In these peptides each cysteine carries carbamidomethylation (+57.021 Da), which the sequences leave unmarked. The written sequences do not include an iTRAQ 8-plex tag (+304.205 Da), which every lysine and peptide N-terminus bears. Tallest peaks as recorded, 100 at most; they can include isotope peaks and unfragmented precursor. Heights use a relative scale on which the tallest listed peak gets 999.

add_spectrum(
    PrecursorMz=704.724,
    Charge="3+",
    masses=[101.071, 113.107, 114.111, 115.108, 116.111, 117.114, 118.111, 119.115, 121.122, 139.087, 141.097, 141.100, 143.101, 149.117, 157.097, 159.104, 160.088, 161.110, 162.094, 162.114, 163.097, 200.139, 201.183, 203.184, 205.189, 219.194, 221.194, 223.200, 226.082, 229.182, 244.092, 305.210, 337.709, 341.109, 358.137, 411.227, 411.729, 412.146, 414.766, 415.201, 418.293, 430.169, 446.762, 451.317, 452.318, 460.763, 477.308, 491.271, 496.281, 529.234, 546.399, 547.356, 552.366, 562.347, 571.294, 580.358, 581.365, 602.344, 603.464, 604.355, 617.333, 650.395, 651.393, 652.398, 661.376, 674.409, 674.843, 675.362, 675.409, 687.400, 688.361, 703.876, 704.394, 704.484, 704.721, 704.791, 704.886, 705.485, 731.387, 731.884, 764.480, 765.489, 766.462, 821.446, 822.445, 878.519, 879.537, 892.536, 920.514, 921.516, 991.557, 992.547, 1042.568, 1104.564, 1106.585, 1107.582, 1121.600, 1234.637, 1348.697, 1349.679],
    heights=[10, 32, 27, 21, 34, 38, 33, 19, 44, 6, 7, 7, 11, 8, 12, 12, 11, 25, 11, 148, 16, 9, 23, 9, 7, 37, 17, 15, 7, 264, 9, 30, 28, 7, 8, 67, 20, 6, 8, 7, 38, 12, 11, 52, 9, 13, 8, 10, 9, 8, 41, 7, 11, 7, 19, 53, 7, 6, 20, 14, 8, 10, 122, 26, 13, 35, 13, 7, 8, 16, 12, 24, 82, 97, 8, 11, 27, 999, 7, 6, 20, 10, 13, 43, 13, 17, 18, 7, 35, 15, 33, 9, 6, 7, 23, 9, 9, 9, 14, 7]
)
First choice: LQQM[Oxidation]VADQNIAEK, probability 99%
PTMs: oxidation on M4
Explained intensity: 28%
Backbone bonds with an ion: 11 of 12
Source protein: Dynein heavy chain, cytoplasmic (DHC1, B7GDZ2)
Measured neutral mass: 2111.150 Da
Order not shown by the fragments: none
Identified fragments:
Q immonium	101.071
tag reporter	113.107
tag reporter	114.111
tag reporter	115.108
tag reporter	116.111
tag reporter	117.114
tag reporter	118.111
tag reporter	119.115
tag reporter	121.122
cleaved tag	305.210
DQN internal	358.137
b1	418.293
y1	451.317
y1 isotope	452.318
y2-H2O	562.347
y2	580.358
y2 isotope	581.365
y3	651.393
y3 isotope	652.398
b3	674.409
b3 isotope	675.409
p^3	704.721
y4	764.480
y4 isotope	765.489
b4	821.446
b4 isotope	822.445
y5	878.519
b5	920.514
b5 isotope	921.516
b6	991.557
y7-NH3	1104.564
b7	1106.585
b7 isotope	1107.582
y7	1121.600
b8	1234.637
b9	1348.697

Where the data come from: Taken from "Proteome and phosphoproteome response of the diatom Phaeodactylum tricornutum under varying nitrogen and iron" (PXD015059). The sample was taken from Phaeodactylum tricornutum. Sample details: material: cells. Proteins were digested with trypsin. Acquisition instrument: LTQ Orbitrap Velos.